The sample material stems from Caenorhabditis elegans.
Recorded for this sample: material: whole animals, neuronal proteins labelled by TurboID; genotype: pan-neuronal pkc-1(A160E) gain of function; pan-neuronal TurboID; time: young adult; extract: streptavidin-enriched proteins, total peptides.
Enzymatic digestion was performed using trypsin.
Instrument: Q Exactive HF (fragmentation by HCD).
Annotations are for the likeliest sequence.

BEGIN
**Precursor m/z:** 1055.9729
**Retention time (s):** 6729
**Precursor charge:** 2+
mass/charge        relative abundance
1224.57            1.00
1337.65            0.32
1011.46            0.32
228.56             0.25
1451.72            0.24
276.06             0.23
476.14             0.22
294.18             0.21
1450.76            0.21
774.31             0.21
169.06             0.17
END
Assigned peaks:
y2 +FK	294.18
y8	1011.46
y10 +NV	1224.57
y11 +I	1337.65
y12 +L	1450.76
b7	774.31
b2-NH3	169.06
int(C[Carbamidomethyl]D)	276.06
int(C[Carbamidomethyl]DAE)	476.14
Top candidate: GQC[Carbamidomethyl]DAELINVC[Carbamidomethyl]NENSLFK
Conf.: 0.90
Elemental formula: C87H139N25O32S2
Error: -7.0 ppm
Share of listed intensity explained: 86%
Protein match: Probable clathrin heavy chain 1 (chc-1, P34574)
Organism: Caenorhabditis elegans